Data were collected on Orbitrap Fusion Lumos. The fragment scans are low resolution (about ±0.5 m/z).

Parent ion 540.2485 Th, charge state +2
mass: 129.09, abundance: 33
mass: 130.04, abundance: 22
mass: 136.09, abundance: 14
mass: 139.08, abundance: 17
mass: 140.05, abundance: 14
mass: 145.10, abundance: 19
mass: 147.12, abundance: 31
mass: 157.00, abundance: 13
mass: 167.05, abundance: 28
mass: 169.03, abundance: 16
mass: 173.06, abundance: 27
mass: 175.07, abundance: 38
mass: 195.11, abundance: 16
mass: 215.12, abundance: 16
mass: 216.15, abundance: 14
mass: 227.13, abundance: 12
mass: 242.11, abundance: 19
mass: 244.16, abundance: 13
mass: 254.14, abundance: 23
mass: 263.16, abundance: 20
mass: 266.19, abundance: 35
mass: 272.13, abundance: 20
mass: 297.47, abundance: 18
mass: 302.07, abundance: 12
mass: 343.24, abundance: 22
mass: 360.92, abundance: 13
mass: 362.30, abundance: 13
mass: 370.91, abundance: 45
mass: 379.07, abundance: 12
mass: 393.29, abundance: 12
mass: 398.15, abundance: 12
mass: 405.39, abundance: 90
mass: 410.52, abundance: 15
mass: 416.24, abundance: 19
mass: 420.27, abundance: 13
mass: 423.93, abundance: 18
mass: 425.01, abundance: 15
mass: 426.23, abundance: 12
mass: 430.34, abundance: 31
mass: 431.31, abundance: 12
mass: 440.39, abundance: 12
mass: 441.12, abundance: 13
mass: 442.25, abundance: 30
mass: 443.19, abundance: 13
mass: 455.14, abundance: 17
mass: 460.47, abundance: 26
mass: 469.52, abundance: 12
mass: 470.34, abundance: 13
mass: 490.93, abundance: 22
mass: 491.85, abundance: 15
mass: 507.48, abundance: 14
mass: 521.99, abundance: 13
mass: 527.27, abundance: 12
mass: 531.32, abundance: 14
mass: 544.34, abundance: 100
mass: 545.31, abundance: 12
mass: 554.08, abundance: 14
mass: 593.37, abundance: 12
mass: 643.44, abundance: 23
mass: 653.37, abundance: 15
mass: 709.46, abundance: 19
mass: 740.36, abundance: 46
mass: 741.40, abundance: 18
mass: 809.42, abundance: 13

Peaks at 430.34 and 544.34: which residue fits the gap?
The peaks are 114.00 apart, matching asparagine (N) with residue mass 114.04.

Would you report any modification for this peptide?
Yes. The peptide carries the following: phosphorylation on S3.

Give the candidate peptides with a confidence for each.
TAS(ph)PVNSPAR (0.99)

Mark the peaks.
145.10	a(2)
173.06	b(2)
175.07	y(1)
242.11	b(3)-H3PO4
343.24	y(3)
370.91	y(7)^2+
405.39	y(8)-H3PO4^2+
430.34	y(4)
431.31	y(4) M+1
531.32	precursor-H2O^2+
544.34	y(5)
545.31	y(5) M+1
643.44	y(6)
740.36	y(7)
741.40	y(7) M+1
809.42	y(8)-H3PO4

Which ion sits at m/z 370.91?
At m/z 370.91: y(7)^2+, corresponding to the last 7 residues (PVNSPAR), charge 2+.

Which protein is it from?
Fibronectin type III and SPRY domain-containing protein 1 (Fsd1, Q7TPM6), residues 311 to 320.

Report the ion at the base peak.
Assignment for m/z 544.34: y(5), i.e. the last 5 residues (NSPAR), charge 1+.